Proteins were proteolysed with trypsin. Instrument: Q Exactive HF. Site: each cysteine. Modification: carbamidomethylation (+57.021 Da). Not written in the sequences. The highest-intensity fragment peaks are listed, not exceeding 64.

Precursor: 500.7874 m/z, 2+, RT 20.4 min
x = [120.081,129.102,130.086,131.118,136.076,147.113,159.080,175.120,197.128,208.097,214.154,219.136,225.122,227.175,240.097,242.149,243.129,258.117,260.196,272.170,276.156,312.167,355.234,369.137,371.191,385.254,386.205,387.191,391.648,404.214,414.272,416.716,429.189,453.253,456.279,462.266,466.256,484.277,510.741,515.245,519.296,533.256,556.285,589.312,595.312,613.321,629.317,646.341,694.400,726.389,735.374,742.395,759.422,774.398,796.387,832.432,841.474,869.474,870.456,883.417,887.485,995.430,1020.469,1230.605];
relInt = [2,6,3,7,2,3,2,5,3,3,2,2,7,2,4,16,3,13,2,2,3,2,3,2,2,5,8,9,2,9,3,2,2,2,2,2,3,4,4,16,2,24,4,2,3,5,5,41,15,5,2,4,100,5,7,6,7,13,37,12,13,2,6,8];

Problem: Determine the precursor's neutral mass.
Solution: A neutral mass of 999.560 Da follows from (m/z − 1.00728) × 2.

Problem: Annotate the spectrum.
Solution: y1 (147.113); y2 (276.156); y3 (404.214); y4 (533.256); y5 (646.341); y6 (759.422); y7 (887.485); b2 (242.149); b3 (355.234); y1-H2O (129.102); y1-NH3 (130.086); y3-H2O (386.205); y3-NH3 (387.191); y4-H2O (515.245); y5-NH3 (629.317); y6-NH3 (742.395); y7-H2O (869.474); y7-NH3 (870.456); b2-NH3 (225.122); a2 (214.154); int LL (227.175); int LEQ (371.191); int QLLE (484.277)

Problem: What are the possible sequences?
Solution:
1) LQLLEQEK, 0.99

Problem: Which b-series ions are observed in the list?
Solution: b2 and b3.